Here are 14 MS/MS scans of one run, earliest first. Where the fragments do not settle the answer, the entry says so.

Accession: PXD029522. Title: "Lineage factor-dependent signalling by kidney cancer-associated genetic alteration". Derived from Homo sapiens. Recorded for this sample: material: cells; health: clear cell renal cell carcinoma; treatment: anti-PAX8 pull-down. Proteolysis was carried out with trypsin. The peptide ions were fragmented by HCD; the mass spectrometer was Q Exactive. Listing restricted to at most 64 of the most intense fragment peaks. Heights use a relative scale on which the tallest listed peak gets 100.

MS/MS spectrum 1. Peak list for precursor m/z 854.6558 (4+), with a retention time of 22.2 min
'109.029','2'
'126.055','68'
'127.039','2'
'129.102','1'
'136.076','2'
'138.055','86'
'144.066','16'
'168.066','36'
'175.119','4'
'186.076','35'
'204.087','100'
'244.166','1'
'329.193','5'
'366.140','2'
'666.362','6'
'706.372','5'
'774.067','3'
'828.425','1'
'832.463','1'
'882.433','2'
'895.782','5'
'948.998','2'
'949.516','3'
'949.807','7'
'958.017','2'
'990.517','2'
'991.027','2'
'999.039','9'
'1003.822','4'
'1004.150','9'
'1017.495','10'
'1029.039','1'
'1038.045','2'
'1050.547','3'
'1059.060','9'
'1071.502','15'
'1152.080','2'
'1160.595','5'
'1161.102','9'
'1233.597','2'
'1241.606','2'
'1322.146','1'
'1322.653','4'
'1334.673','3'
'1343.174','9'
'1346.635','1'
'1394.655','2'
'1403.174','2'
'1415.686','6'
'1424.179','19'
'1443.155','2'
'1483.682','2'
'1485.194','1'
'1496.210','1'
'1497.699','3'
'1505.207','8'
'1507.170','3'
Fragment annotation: -
Ranked matches: unidentified

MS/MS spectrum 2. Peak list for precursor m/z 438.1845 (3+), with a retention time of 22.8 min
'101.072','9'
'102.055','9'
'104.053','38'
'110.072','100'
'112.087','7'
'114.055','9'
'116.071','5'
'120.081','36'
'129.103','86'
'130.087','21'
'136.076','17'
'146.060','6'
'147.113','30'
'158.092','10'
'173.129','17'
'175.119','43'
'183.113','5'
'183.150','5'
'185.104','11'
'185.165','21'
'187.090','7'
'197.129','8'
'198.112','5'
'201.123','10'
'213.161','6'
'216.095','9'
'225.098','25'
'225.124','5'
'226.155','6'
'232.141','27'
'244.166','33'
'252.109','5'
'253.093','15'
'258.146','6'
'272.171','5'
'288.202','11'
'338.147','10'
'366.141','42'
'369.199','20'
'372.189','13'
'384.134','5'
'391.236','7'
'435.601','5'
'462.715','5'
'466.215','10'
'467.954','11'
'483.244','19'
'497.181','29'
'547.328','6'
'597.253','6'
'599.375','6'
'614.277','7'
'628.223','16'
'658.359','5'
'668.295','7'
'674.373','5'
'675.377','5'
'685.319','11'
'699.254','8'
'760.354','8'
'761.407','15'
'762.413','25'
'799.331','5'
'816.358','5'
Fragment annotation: 104.053 imm(M); 110.072 imm(H); 112.087 imm(R-NH3); 114.055 b1; 158.092 y1-NH3; 175.119 y1; 185.104 y3++; 225.098 internal DH-CO; 232.141 y2; 252.109 internal NH; 253.093 internal DH; 338.147 a3; 366.141 b3; 369.199 y3; 384.134 internal DHM; 466.215 y4-NH3; 483.244 y4; 497.181 b4; 597.253 y5-NH3; 614.277 y5; 628.223 b5; 668.295 y6-NH3; 685.319 y6; 699.254 b6; 799.331 y7-NH3; 816.358 y7
Ranked matches:
1) [Acetyl]-ADHMMAMNHGR | 0.99
Matched intensity: 50% | Organism: Homo sapiens | Order not fixed by the main ion series: D2-H3

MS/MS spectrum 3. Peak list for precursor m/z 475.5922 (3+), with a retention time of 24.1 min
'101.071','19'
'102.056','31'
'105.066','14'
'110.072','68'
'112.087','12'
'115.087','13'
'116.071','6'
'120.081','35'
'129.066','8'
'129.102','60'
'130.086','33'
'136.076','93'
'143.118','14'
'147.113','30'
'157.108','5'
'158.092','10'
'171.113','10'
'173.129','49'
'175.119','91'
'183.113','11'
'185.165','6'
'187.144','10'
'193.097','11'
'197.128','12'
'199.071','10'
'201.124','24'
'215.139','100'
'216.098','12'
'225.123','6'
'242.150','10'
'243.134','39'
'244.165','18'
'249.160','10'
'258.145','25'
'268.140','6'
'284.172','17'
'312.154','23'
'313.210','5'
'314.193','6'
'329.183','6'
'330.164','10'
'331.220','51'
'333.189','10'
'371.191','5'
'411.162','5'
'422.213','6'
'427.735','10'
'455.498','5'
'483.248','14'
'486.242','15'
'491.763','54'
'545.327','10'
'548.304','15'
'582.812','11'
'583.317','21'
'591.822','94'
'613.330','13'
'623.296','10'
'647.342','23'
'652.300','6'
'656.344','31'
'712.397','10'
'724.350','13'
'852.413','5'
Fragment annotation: 101.071 internal GA-CO; 102.056 imm(E); 110.072 imm(H); 112.087 imm(R-NH3); 129.066 internal GA; 143.118 internal LG-CO; 157.108 y1-H2O; 158.092 y1-NH3; 171.113 internal LG; 173.129 internal SL-CO; 175.119 y1; 183.113 internal SL-H2O; 201.124 internal SL; 215.139 a2; 225.123 b2-H2O; 242.150 internal LGA; 243.134 b2; 258.145 internal SLG; 312.154 b3-H2O; 313.210 y2-H2O; 314.193 y2-NH3; 329.183 internal SLGA; 330.164 b3; 331.220 y2; 371.191 y6++; 411.162 internal THGD; 427.735 y7++; 483.248 y9-NH3++; 486.242 y4-NH3; 491.763 y9++; 548.304 y10++; 582.812 y11-H2O++; 591.822 y11++; 623.296 y5-NH3; 647.342 y12-H2O++; 656.344 y12++; 724.350 y6-NH3
Ranked matches:
1) LESLGALTHGDRR | 0.99
Matched intensity: 66% | Order not fixed by the main ion series: G5-A6, T8-D11

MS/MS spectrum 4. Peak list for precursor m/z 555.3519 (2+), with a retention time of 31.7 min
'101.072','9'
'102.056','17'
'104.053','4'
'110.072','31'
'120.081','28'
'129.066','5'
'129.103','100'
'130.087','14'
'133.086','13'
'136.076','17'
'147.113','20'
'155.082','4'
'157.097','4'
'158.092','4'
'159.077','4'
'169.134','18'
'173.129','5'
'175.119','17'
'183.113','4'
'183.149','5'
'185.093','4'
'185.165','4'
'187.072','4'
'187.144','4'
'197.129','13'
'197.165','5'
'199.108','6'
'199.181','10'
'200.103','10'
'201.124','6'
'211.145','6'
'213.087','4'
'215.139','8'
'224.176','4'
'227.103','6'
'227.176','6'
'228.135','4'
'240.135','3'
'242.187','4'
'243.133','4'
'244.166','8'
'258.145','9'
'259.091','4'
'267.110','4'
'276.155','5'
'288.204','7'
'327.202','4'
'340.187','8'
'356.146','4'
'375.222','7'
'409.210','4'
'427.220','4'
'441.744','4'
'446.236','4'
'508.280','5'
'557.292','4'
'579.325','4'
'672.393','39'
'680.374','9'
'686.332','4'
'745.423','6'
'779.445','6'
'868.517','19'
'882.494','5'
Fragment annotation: 102.056 imm(E); 129.103 y1-H2O; 130.087 y1-NH3; 147.113 y1; 224.176 b2-H2O; 242.187 b2; 672.393 y6; 868.517 y8
Ranked matches:
1) KLPVPLESVK | 0.90
Matched intensity: 36% | Order not fixed by the main ion series: K1-L2, P3-V4, P5-V9

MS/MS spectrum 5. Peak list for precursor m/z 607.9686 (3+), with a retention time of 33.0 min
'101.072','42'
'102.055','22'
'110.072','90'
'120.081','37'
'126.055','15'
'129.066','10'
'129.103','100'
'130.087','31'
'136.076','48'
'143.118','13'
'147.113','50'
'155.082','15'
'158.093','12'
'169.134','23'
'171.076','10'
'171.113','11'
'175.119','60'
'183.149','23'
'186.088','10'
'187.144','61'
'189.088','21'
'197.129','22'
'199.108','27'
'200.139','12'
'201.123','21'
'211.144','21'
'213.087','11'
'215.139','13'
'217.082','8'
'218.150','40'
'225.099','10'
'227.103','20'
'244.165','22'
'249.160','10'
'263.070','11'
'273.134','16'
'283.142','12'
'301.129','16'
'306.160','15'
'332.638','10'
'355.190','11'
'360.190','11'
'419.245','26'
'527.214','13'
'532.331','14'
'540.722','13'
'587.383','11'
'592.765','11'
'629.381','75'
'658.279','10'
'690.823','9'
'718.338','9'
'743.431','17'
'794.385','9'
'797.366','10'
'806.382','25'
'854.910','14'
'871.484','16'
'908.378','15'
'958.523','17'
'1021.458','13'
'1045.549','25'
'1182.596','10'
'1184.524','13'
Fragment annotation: 101.072 imm(Q); 102.055 imm(E); 110.072 imm(H); 158.093 y1-NH3; 175.119 y1; 183.149 a2; 211.144 b2; 283.142 internal PGQ; 306.160 y2; 419.245 y3; 527.214 internal PGQED; 532.331 y4; 629.381 y5; 743.431 y6; 806.382 y14++; 854.910 y15++; 871.484 y7; 958.523 y8; 1045.549 y9
Ranked matches:
1) LPGQEDHSSQNPLIMR | 0.99
Matched intensity: 38% | Organism: Homo sapiens | Order not fixed by the main ion series: G3-H7

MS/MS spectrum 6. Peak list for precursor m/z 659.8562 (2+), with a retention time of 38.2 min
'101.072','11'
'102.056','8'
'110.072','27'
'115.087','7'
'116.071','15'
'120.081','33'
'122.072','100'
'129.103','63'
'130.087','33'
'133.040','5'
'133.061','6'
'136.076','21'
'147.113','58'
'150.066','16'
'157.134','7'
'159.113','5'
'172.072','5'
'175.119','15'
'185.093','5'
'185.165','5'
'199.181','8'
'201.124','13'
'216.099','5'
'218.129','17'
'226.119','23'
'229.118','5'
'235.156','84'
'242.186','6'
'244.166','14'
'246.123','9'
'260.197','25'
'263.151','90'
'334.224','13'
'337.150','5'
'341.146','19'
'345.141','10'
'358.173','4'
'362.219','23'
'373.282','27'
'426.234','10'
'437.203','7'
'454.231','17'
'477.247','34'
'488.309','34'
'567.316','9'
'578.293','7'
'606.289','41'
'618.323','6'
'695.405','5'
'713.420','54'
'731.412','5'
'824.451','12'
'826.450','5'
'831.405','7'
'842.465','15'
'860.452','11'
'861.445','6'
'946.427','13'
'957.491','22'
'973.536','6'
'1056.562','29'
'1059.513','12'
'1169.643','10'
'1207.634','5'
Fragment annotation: 101.072 a1; 102.056 imm(E); 120.081 imm(F); 129.103 y1-H2O; 130.087 y1-NH3; 147.113 y1; 242.186 y2-H2O; 260.197 y2; 373.282 y3; 426.234 a4; 437.203 b4-NH3; 454.231 b4
Ranked matches:
1) QVEPESEFIIK | 0.90
Matched intensity: 24% | Organism: Homo sapiens | Order not fixed by the main ion series: Q1-P4, E5-F8

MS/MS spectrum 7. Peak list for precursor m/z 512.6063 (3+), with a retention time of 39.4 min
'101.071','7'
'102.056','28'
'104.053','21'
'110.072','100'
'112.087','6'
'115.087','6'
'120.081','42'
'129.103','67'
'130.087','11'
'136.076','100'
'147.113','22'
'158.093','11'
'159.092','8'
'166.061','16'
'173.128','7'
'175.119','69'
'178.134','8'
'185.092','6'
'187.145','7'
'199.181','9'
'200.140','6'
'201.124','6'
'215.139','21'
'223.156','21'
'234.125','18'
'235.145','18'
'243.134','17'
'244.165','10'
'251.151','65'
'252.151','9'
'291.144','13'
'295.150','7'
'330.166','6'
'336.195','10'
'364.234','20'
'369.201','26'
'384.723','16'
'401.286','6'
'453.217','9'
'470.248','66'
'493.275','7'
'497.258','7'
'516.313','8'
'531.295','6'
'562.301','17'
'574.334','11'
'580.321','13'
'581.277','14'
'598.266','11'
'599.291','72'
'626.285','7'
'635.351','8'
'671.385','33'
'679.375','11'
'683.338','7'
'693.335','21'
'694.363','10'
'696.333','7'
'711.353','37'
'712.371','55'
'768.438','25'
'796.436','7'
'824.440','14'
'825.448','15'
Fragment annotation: 102.056 imm(E); 104.053 imm(M); 110.072 imm(H); 112.087 imm(R-NH3); 158.093 y1-NH3; 175.119 y1; 215.139 internal LE-CO; 223.156 a2; 243.134 internal LE; 251.151 b2; 291.144 y5-H2O++; 295.150 y2-NH3; 330.166 internal LES; 364.234 b3; 369.201 y3; 453.217 y4-NH3; 470.248 y4; 493.275 b4; 562.301 b5-H2O; 581.277 y5-H2O; 599.291 y5; 693.335 b6-H2O; 694.363 y6-H2O; 711.353 b6; 712.371 y6; 796.436 a7; 824.440 b7; 825.448 y7
Ranked matches:
1) LHLESMLLETGHR | 0.99
Matched intensity: 58% | Organism: Homo sapiens | Order not fixed by the main ion series: L1-H2, S5-M6, G11-H12

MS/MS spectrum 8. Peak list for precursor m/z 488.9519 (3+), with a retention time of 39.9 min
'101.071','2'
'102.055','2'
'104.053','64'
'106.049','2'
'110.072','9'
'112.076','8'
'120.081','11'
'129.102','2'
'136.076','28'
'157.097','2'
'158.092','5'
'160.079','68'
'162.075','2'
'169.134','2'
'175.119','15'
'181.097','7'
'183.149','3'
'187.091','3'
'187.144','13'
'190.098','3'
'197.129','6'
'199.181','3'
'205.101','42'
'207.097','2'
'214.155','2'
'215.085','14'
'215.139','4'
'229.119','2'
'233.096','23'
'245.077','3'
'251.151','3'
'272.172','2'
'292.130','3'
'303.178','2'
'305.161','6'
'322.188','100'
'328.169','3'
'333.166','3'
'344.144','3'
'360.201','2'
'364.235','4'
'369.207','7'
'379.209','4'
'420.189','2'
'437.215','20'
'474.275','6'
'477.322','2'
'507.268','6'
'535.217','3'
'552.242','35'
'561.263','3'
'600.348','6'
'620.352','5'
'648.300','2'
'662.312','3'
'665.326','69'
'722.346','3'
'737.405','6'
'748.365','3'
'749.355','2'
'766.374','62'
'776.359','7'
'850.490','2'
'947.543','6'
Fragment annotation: 101.071 imm(Q); 110.072 imm(H); 136.076 imm(Y); 158.092 y1-NH3; 175.119 y1; 272.172 y2; 292.130 b2; 360.201 y6-H2O++; 369.207 y6++; 474.275 y8++; 600.348 y5; 737.405 y6; 850.490 y7; 947.543 y8
Ranked matches:
1) YQILPLHSQIPR | 0.90
Matched intensity: 13% | Organism: Homo sapiens | Order not fixed by the main ion series: Y1-Q2, S8-I10

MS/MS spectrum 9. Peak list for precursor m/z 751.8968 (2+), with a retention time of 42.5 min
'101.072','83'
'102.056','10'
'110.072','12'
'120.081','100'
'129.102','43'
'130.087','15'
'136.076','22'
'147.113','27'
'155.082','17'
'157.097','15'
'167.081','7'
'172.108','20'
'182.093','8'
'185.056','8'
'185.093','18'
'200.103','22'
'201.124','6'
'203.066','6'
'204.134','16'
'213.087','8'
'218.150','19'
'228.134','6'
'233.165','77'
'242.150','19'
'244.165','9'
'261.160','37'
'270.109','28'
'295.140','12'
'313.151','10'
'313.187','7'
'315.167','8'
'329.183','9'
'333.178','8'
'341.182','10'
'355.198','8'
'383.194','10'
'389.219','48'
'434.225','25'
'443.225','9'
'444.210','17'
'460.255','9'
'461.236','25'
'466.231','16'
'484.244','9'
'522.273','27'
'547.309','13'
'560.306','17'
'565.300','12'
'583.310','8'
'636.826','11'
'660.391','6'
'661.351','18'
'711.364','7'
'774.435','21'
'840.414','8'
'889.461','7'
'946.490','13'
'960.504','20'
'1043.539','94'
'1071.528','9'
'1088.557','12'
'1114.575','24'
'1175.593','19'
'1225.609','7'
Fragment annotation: -
Ranked matches: unassigned

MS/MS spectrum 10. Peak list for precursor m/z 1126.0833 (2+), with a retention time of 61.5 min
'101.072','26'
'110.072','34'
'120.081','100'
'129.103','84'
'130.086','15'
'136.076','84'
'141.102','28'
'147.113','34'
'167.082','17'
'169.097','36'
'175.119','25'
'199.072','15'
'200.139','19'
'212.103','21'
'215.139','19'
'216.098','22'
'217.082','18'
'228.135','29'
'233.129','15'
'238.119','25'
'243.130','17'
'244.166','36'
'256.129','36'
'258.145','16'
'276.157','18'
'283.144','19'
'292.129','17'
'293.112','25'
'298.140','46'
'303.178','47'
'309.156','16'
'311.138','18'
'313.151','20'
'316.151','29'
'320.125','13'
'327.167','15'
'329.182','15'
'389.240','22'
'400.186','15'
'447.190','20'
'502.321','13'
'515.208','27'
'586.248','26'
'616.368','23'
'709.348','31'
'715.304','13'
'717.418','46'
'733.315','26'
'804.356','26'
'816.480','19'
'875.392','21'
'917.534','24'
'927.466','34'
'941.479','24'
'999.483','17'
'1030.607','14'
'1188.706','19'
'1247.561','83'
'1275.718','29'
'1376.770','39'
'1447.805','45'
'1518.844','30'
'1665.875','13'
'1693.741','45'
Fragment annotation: 120.081 imm(F); 129.103 y1-H2O; 130.086 y1-NH3; 141.102 a2; 147.113 y1; 169.097 b2; 215.139 internal TL; 216.098 internal TN; 228.135 a3; 238.119 b3-H2O; 256.129 b3; 258.145 y2-H2O; 276.157 y2; 309.156 b4-H2O; 313.151 internal PSAG; 327.167 b4; 329.182 internal TNL; 389.240 y3; 400.186 internal PSAGS; 502.321 y4; 515.208 internal PSAGSD; 586.248 b7; 616.368 y5; 715.304 b8-H2O; 717.418 y6; 733.315 b8; 804.356 b9; 816.480 y7; 875.392 b10; 917.534 y8; 1030.607 y9; 1275.718 y12; 1376.770 y13; 1447.805 y14; 1518.844 y15
Ranked matches:
1) APSAGSDFAATSGTLTVTNLLEK | 0.99
Matched intensity: 54% | Organism: Homo sapiens | Order not fixed by the main ion series: A1-P2, G5-D7, S12-T14

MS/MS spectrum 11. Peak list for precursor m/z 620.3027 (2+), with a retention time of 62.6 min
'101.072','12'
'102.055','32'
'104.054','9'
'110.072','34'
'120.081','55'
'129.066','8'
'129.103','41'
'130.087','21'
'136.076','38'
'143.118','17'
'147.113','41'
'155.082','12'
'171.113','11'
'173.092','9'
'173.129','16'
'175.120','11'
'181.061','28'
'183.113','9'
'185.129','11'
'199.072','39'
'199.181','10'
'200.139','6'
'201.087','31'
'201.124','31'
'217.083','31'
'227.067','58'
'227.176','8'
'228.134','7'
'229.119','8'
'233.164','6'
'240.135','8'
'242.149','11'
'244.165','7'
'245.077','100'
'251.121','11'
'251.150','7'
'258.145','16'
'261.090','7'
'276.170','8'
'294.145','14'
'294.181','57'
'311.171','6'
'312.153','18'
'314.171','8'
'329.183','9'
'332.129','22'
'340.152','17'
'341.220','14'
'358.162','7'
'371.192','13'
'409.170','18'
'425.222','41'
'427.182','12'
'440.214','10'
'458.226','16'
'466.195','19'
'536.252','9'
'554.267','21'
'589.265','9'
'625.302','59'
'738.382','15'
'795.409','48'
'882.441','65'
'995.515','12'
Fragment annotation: 102.055 a1; 104.054 imm(M); 120.081 imm(F); 129.103 y1-H2O; 130.087 y1-NH3; 143.118 internal GI-CO; 147.113 y1; 171.113 internal GI; 173.092 internal AE-CO; 173.129 internal LS-CO; 183.113 internal LS-H2O; 185.129 internal IA; 201.087 internal AE; 201.124 internal LS; 217.083 a2; 227.067 b2-H2O; 229.119 internal DL; 240.135 internal LSG-H2O; 242.149 internal GIA; 245.077 b2; 258.145 internal LSG; 261.090 internal EM; 276.170 y2-H2O; 294.181 y2; 314.171 internal IAE; 329.183 internal SGIA; 332.129 internal AEM; 340.152 b3-H2O; 358.162 b3; 371.192 internal GIAE; 425.222 y3; 427.182 b4-H2O; 536.252 y4-H2O; 554.267 y4; 625.302 y5; 738.382 y6; 795.409 y7; 882.441 y8; 995.515 y9
Ranked matches:
1) EDLSGIAEMFK | 0.99
Matched intensity: 73% | Organism: Homo sapiens | Order not fixed by the main ion series: E1-D2

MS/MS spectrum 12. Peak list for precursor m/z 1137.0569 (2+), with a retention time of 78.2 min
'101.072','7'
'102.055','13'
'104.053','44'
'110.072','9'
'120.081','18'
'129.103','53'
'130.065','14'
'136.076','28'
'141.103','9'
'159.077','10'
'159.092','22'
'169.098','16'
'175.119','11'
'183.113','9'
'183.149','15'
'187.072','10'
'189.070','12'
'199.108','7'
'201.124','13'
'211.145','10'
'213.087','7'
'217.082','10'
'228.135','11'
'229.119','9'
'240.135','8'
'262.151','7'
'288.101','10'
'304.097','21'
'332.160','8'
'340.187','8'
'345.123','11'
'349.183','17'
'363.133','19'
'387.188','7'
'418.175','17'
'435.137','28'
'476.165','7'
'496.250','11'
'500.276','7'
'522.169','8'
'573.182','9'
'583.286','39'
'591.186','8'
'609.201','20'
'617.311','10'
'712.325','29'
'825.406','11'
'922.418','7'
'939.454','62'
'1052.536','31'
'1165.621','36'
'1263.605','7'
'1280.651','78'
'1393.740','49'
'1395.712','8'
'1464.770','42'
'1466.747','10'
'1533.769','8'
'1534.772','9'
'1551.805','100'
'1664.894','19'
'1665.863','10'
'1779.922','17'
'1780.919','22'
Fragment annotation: 102.055 imm(E); 104.053 imm(M); 120.081 imm(F); 159.077 internal SA; 175.119 y1; 183.113 internal IS-H2O; 189.070 internal MG; 201.124 internal IS; 217.082 internal ES; 228.135 internal IN; 229.119 internal DI; 262.151 y2; 288.101 b3-H2O; 304.097 internal GMD; 332.160 y3-NH3; 345.123 b4-H2O; 349.183 y3; 363.133 b4; 387.188 internal DISA; 435.137 internal MGMD; 476.165 b5-H2O; 496.250 y4; 583.286 y5; 591.186 b6-H2O; 609.201 b6; 712.325 y6; 825.406 y7; 922.418 y8-NH3; 939.454 y8; 1052.536 y9; 1165.621 y10; 1280.651 y11; 1393.740 y12; 1464.770 y13; 1534.772 y14-NH3; 1551.805 y14; 1664.894 y15; 1779.922 y16; 1780.919 y16 isotope
Ranked matches:
1) SSMGMDISAIDLINIESFSSR | 0.90
Matched intensity: 74% | Organism: Homo sapiens | Order not fixed by the main ion series: S1-G4

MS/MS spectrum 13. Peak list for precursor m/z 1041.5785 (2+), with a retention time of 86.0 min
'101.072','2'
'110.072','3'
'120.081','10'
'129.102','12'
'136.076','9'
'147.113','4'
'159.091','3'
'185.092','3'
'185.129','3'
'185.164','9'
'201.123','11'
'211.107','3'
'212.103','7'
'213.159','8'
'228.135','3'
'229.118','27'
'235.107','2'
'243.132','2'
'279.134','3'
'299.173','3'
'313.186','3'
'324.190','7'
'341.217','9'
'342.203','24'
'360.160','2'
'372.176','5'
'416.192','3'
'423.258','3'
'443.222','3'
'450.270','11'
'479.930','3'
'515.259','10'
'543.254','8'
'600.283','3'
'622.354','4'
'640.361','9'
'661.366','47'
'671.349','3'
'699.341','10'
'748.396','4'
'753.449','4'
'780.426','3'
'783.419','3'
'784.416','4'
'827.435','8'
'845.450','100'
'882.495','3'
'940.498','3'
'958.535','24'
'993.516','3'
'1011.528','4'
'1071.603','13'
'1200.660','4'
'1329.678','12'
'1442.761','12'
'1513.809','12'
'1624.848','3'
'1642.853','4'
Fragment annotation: 101.072 imm(Q); 120.081 imm(F); 129.102 y1-H2O; 147.113 y1; 185.092 internal PS; 185.129 internal AL; 185.164 internal VL-CO; 201.123 a2; 211.107 b2-H2O; 212.103 internal PN; 213.159 internal VL; 228.135 internal VQ; 229.118 b2; 243.132 internal LE; 299.173 internal VQA; 313.186 internal QAL; 324.190 b3-H2O; 341.217 internal LVQ; 342.203 b3; 372.176 internal LEE; 416.192 internal PNFG; 423.258 b4-H2O; 450.270 y4; 515.259 internal PNFGV; 543.254 internal PSPNF; 622.354 b6-H2O; 640.361 b6; 661.366 y6; 748.396 y7; 753.449 b7; 827.435 y8-H2O; 845.450 y8; 882.495 b8; 958.535 y9; 993.516 b9-H2O; 1011.528 b9; 1200.660 y11; 1513.809 y14; 1624.848 y15-NH3
Ranked matches:
1) EVLVQALEELLPSPNFGVK | 0.99
Matched intensity: 81% | Organism: Homo sapiens | Order not fixed by the main ion series: E1-V2, V4-Q5, P14-N15, F16-V18

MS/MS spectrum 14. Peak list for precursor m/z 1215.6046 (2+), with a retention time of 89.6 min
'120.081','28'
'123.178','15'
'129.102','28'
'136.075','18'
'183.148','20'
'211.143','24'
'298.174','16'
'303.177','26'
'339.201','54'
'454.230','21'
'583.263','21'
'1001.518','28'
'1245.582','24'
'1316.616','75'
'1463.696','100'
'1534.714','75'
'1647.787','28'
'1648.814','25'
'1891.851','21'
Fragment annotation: 120.081 imm(F); 183.148 internal LP-CO; 211.143 internal LP; 298.174 b3; 303.177 y3; 339.201 internal PLQ; 454.230 internal PLQD; 1001.518 y9; 1245.582 y11; 1316.616 y12; 1463.696 y13; 1534.714 y14; 1647.787 y15; 1891.851 y17
Ranked matches:
1) SLPLQDELAFAEDLVLDEEGAR | 0.90
Matched intensity: 83% | Organism: Homo sapiens | Order not fixed by the main ion series: S1-P3, L4-Q5, D6-E7, E12-D13, L14-E19, G20-R22